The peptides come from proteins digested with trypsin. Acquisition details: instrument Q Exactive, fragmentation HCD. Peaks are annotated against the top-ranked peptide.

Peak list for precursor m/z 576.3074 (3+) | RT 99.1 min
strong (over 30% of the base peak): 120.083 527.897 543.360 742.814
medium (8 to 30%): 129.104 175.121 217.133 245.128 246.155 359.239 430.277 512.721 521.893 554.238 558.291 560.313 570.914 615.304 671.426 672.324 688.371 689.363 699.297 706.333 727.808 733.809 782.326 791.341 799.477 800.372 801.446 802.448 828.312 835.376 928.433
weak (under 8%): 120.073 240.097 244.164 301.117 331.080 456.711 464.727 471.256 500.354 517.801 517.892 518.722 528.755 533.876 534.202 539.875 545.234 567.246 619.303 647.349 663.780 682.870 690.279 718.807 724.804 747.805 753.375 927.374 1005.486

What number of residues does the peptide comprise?
Residue count: 17.

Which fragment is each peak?
175.12 y1
246.16 y2
359.24 y3
430.28 y4
543.36 y5
671.43 y6
799.48 y7
471.26 b5
558.29 b6
615.30 b7
672.32 b8
928.43 b10
464.73 b10²⁺
528.76 b11²⁺

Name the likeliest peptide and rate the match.
  KGGDLSGGQQQQLAIAR (0.90)

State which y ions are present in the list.
y1, y2, y3, y4, y5, y6 and y7.

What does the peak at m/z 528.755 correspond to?
The peak at m/z 528.755 is b11²⁺: the first 11 residues (KGGDLSGGQQQ), charge 2+.

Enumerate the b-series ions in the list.
b5, b6, b7, b8, b10 and b11.